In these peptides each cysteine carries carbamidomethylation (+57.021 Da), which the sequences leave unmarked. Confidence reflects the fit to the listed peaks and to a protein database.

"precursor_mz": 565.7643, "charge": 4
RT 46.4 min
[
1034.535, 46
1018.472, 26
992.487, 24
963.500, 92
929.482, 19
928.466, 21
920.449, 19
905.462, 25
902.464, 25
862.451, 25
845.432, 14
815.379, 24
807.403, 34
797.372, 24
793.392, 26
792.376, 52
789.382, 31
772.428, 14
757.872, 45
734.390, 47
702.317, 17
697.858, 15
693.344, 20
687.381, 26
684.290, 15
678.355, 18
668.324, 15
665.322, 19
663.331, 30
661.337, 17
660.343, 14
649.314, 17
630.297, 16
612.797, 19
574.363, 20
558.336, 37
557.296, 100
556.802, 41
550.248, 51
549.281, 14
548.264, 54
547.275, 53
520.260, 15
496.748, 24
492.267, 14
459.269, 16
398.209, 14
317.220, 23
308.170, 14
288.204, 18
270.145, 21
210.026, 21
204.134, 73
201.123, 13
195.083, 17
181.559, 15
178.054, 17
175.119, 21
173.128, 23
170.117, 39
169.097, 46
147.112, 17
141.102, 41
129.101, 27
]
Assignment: EELGHLQNDMTSLENDKMR
Confidence: confident, 99%
Theoretical neutral mass: 2259.0260 Da
Source protein: Protein POF1B (POF1B, Q8WVV4)
Taxon: Homo sapiens
Order not shown by the fragments: E1-L3, G4-Q7, N8-D9, D16-M18
Explained peaks:
ion	m/z
y1	175.119
y4	549.281
y5	663.331
y6	792.376
y7	905.462
y8	992.487
y8++	496.748
y9++	547.275
y10++	612.797
y16+++	630.297
b7	807.403
b6-H2O	661.337
b7-H2O	789.382
b9-H2O	1018.472

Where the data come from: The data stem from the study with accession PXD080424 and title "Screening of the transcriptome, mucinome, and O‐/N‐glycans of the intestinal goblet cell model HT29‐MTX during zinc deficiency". Source species: Homo sapiens. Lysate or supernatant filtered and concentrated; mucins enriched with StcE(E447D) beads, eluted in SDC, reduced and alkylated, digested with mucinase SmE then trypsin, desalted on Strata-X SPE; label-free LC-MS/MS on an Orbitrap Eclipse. Protease: trypsin. Measured on Orbitrap Eclipse (HCD).